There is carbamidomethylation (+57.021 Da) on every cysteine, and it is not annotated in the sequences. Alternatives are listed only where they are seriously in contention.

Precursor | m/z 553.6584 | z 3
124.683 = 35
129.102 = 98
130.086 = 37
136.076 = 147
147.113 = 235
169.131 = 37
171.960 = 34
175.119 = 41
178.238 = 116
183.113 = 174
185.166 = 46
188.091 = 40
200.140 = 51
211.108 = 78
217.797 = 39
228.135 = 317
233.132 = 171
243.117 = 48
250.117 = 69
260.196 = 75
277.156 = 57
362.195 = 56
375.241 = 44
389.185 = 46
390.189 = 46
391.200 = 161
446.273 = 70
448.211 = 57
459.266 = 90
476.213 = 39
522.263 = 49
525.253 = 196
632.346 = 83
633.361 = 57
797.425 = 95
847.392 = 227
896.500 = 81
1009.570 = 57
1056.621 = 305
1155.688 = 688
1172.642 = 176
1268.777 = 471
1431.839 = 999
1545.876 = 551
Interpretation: LNYLVSARPTAVNIK (confidence 99%)
Elemental formula: C75H127N21O21
Calculated mass: 1657.9515 Da
Precursor error: +1.1 ppm
Share of listed intensity explained: 66%
Backbone bonds with an ion: 8 of 14
Labelled peaks: 147.113 is y1 +K | 260.196 is y2 +I | 1056.621 is y10 | 1155.688 is y11 +V | 1268.777 is y12 +L | 1431.839 is y13 +Y | 1545.876 is y14 +N | 228.135 is b2 +LN | 391.200 is b3 +Y | 459.266 is b8 2+ | 129.102 is y1-H2O | 130.086 is y1-NH3 | 211.108 is b2-NH3 | 200.140 is a2 | 277.156 is internal YL | 136.076 is immonium Y

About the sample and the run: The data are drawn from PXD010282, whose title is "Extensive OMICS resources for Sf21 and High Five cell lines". Species listed for the study: Spodoptera frugiperda and Trichoplusia ni. Sample details: strain: High Five; material: cells; extract: tryptic peptides, high pH reversed-phase prefractionated; method: MaxQuant Andromeda peak list, HCD FTMS. The protease used was trypsin. Fragments with a clear isotope pattern were recalculated as singly charged ions.